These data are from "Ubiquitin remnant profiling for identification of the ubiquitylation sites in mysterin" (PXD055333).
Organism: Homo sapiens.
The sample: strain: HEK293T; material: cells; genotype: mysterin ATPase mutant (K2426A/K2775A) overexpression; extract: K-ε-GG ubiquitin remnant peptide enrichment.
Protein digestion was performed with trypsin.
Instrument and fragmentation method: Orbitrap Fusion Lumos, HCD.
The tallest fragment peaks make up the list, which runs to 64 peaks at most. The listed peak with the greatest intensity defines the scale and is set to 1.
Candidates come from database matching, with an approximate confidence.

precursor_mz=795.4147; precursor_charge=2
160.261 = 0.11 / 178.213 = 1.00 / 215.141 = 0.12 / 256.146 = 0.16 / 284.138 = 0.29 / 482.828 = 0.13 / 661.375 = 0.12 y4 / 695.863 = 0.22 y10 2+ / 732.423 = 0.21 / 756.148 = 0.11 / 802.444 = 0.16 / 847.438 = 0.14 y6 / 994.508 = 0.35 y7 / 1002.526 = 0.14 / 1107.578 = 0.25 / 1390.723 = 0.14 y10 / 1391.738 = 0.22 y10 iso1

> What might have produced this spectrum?
AQPWLFDAPK(+114.04)FR
Assignment confidence: very high

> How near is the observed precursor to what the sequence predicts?
The error is -0.1 ppm, given a calculated m/z of 795.4148.

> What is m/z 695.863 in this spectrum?
The signal at m/z 695.863 corresponds to y10 2+, namely the last 10 residues (PWLFDAPKFR), charge 2+.